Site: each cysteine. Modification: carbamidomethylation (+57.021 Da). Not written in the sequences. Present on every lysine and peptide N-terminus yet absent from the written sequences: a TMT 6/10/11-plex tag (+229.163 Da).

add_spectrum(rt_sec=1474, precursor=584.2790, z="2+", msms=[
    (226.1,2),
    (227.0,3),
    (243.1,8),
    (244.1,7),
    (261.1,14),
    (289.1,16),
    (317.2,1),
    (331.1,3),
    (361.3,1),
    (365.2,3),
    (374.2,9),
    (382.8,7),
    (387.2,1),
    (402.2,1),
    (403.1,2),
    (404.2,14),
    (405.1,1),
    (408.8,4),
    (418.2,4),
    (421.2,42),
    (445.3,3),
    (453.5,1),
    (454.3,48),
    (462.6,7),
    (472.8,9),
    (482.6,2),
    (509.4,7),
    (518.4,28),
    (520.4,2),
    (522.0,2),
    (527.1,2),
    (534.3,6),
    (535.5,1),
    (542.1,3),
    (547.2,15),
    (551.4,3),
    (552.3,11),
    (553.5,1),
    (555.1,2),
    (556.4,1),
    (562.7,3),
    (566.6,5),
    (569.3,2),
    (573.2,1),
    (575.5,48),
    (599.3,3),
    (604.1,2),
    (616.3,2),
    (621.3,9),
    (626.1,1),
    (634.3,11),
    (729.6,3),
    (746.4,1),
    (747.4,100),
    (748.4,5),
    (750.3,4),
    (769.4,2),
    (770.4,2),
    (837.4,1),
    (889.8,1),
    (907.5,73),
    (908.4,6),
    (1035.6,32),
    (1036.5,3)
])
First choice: TSESLCQN - 99%
Elemental formula: C43[13C]4H79N12[15N]O19S
Calculated monoisotopic mass: 1166.5440 Da
Error: -0.5 ppm
From protein: Exportin-1 (XPO1, O14980)
Precursor neutral mass: 1166.543 Da
Peptide ends: one end was not made by the enzyme
Residues the ladder does not order: none
Annotated peaks: 261.1 = y2; 421.2 = y3; 534.3 = y4; 621.3 = y5; 750.3 = y6; 331.1 = b1; 418.2 = b2; 547.2 = b3; 634.3 = b4; 747.4 = b5; 907.5 = b6; 1035.6 = b7; 243.1 = y2-H2O; 403.1 = y3-H2O; 404.2 = y3-NH3; 575.5 = parent-H2O++; 405.1 = y3-NH3 M+1; 535.5 = y4 M+1; 748.4 = b5 M+1; 908.4 = b6 M+1; 1036.5 = b7 M+1

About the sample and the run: The sample is from Homo sapiens. Recorded for this sample: fraction: 5. Cleavage enzyme: trypsin. Instrument = Orbitrap Fusion Lumos; fragmentation = CID. Expect fragment mass errors of up to 0.5 m/z.